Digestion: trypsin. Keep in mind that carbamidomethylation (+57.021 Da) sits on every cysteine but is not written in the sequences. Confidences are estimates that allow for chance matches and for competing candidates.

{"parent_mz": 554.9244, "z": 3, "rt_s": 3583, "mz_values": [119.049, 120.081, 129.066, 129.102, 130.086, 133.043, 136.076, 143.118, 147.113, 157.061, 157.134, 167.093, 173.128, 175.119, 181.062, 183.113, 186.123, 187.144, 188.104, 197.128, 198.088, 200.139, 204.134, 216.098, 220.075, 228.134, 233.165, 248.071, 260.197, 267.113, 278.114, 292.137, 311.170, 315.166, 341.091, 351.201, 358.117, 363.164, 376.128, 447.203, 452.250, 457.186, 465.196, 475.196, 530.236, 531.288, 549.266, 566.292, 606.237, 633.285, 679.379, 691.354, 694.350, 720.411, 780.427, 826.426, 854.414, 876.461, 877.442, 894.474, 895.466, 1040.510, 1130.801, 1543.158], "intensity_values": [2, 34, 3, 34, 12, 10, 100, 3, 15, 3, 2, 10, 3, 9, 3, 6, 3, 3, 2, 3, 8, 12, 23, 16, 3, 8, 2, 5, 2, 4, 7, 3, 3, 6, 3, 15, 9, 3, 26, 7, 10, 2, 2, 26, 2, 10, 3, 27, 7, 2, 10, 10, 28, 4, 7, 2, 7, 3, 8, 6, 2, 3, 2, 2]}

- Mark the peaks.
  y1 +K 147.113, y2 +G 204.134, y3 +F 351.201, y4 +T 452.250, y5 +N 566.292, y6 +I 679.379, y7 +T 780.427, y8 +N 894.474, b2 +CS 248.071, b3 +Q 376.128, b4 +V 475.196, b5 +M 606.237, y1-H2O 129.102, y1-NH3 130.086, y2-H2O 186.123, y5-NH3 549.266, y8-H2O 876.461, y8-NH3 877.442, y9-NH3 1040.510, b3-H2O 358.117, b4-H2O 457.186, a1 133.043, a2 220.075, a4 447.203, int. SQ-CO 188.104, int. SQ-H2O 198.088, int. QV-CO 200.139, int. SQ 216.098, int. QV 228.134, int. YN 278.114, int. SQV 315.166, int. NTF 363.164, imm(F) 120.081, imm(Y) 136.076

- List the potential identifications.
  CSQVMYNTINTFGK
Confidence: high, 99%
Not ruled out: none

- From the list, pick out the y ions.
  y1, y2, y3, y4, y5, y6, y7 and y8.

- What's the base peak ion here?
  The ion at m/z 136.076 is imm(Y), corresponding to the immonium ion of tyrosine.

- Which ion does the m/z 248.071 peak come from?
  The peak at m/z 248.071 is assigned to b2, which represents the first 2 residues (CS), charge 1+.

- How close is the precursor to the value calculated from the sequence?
  The computed m/z is 554.9253; the error is therefore -1.7 ppm.